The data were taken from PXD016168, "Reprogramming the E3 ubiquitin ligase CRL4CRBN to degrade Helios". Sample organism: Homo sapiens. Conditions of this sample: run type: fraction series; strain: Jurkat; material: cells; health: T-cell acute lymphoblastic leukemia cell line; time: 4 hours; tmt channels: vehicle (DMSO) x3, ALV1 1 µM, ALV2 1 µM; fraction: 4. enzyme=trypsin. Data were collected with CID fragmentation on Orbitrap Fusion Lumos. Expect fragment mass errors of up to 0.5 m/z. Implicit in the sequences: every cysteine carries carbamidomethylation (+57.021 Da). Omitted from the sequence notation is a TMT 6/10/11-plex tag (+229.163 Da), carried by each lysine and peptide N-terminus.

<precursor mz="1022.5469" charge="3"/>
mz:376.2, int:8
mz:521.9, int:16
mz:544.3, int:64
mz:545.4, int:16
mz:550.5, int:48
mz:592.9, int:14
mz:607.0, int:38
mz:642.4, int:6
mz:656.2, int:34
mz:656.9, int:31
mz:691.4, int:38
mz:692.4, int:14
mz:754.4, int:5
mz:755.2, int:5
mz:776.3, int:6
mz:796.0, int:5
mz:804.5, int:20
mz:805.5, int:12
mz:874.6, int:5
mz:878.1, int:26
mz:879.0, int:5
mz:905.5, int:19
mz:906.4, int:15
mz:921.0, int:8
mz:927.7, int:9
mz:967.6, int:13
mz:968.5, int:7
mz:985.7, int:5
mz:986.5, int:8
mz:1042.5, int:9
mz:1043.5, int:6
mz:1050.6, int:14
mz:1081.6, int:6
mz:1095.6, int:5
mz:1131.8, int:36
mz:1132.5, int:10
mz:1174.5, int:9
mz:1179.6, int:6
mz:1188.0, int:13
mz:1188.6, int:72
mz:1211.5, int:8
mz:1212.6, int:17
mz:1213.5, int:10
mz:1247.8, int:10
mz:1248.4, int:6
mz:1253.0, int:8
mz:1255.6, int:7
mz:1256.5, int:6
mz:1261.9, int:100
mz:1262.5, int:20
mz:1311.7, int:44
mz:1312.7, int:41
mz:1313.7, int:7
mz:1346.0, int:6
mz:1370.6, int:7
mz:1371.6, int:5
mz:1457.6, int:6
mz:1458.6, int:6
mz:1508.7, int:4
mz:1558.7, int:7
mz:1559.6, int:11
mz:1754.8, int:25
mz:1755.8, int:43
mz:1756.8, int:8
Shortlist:
1. QFASLEHGIVPVTSDCQYLFPAK - 0.99
Modifications: only the fixed ones
Elemental formula: C135[13C]8H219N31[15N]2O39S
Calculated mass: 3064.6098 Da
Precursor mass error: +3.0 ppm
Matched intensity: 68%
Bond coverage: 16 of 22
Species: Homo sapiens
Precursor neutral mass: 3064.619 Da
Matched peaks: [(1261.9, "b20++"), (544.3, "y3+"), (550.5, "b8++"), (1311.7, "b10+"), (1312.7, "b10+ iso1"), (607.0, "b9++"), (691.4, "y4+"), (1131.8, "b18++"), (656.2, "b10++"), (878.1, "y13++"), (1754.8, "y13+"), (804.5, "y5+"), (905.5, "b6+"), (1212.6, "b9+"), (545.4, "y3+ iso1"), (521.9, "b7++"), (692.4, "y4+ iso1"), (967.6, "y6+"), (1188.0, "b19++"), (805.5, "y5+ iso1"), (1213.5, "b9+ iso1"), (927.7, "y14++"), (1042.5, "b7+"), (376.2, "y1+"), (1558.7, "y11+"), (1370.6, "y9+"), (1255.6, "y8+"), (968.5, "y6+ iso1"), (1458.6, "y10+ iso1"), (1457.6, "y10+"), (1256.5, "y8+ iso1"), (1043.5, "b7+ iso1"), (776.3, "b5+"), (1371.6, "y9+ iso1"), (1095.6, "y7+"), (754.4, "b12++")]